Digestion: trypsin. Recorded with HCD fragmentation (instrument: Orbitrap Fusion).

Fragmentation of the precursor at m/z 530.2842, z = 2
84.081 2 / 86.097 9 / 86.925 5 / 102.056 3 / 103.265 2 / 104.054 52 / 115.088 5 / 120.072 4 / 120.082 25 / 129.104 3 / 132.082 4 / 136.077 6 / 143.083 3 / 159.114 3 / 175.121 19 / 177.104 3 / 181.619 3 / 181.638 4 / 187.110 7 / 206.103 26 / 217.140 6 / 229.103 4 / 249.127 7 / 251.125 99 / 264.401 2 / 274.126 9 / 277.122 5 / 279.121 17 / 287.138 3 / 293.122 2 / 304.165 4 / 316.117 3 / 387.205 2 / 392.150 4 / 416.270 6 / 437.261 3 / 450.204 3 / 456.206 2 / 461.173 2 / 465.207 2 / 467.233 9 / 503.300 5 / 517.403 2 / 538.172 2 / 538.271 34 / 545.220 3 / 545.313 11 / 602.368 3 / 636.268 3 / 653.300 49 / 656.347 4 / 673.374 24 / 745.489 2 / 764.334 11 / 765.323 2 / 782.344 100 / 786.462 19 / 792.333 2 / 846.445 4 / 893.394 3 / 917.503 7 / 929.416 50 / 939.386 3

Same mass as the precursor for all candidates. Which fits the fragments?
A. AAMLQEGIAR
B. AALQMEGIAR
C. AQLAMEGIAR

A = AAMLQEGIAR. b and y ion matches: 8 for A, 5 for B and 3 for C.

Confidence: 99%
Matched peaks: 175.121 = y1+ +R, 416.270 = y4+ +GIA, 545.313 = y5+ +E, 673.374 = y6+ +Q, 786.462 = y7+ +L, 917.503 = y8+ +M, 143.083 = b2+ +AA, 274.126 = b3+ +M, 656.347 = y6-NH3+, 115.088 = a2+, 86.097 = imm. L/I, 102.056 = imm. E, 104.054 = imm. M